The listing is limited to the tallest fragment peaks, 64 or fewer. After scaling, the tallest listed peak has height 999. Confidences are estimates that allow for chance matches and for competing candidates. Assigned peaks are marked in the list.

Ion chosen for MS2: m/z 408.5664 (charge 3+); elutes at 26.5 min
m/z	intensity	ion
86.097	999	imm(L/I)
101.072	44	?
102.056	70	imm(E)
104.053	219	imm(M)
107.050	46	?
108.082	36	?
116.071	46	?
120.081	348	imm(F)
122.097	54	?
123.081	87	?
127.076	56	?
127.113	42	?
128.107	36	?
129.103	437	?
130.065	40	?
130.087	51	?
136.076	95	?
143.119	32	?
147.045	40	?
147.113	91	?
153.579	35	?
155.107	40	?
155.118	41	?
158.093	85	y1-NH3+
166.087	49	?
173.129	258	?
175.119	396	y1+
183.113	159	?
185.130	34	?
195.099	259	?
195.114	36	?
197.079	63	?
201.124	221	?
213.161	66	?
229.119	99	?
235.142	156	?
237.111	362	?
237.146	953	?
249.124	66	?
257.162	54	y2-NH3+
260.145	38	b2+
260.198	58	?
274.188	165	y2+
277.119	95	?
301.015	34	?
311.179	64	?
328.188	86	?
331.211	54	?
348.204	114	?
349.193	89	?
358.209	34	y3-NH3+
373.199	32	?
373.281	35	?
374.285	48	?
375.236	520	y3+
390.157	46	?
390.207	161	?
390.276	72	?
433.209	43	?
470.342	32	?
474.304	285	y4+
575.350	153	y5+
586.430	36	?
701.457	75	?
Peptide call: MKFELTVTVR
Conf.: confident, 98%
Molecular formula: C55H94N14O15S
Explained intensity: 39%
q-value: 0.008
Neutral mass: 1222.677 Da
Residues the ladder does not order: M1-K2, F3-L5

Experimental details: Species sampled: Nitrospira moscoviensis. The sample: strain: M-1; genome: NZ_CP011801.1; material: cells; medium: NOB mineral salts medium with nitrite; setting: membrane bioreactor, steady state; extract: membrane protein fraction (DDM solubilised). The digest was prepared with trypsin. Instrument: Q Exactive.